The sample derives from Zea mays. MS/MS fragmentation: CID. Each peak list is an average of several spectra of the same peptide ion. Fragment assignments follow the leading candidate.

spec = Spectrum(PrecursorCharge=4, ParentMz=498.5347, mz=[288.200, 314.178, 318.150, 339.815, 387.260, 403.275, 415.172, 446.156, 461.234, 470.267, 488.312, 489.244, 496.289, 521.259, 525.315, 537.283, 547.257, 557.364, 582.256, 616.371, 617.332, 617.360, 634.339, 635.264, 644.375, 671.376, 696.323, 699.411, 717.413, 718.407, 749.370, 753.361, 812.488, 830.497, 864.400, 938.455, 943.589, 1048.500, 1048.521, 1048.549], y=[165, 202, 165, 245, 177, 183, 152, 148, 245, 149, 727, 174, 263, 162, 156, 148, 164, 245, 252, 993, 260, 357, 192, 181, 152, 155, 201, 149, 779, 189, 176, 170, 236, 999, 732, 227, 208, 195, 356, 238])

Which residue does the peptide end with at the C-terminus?
R, arginine.

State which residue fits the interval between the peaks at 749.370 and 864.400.
A difference of 115.030 is observed; it matches aspartate (D), residue mass 115.027.

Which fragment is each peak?
  288.200 y2
  387.260 y3
  488.312 y4
  616.371 y6
  717.413 y7
  830.497 y8
  943.589 y9
  521.259 b4
  634.339 b5
  749.370 b6
  864.400 b7
  489.244 b8(2+)
  1048.521 b9
  699.411 y7-H2O
  812.488 y8-H2O
  617.332 b5-NH3
  415.172 internal DDIA
  718.407 y7 iso1

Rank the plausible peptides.
KTQYLDDIAILTGATVIR
P(correct): 99%

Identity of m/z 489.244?
The peak at m/z 489.244 is b8(2+): the first 8 residues (KTQYLDDI), charge 2+.

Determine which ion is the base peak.
m/z 830.497 is identified as y8, representing the last 8 residues (LTGATVIR), charge 1+.

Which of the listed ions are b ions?
b4, b5, b6, b7, b8 and b9.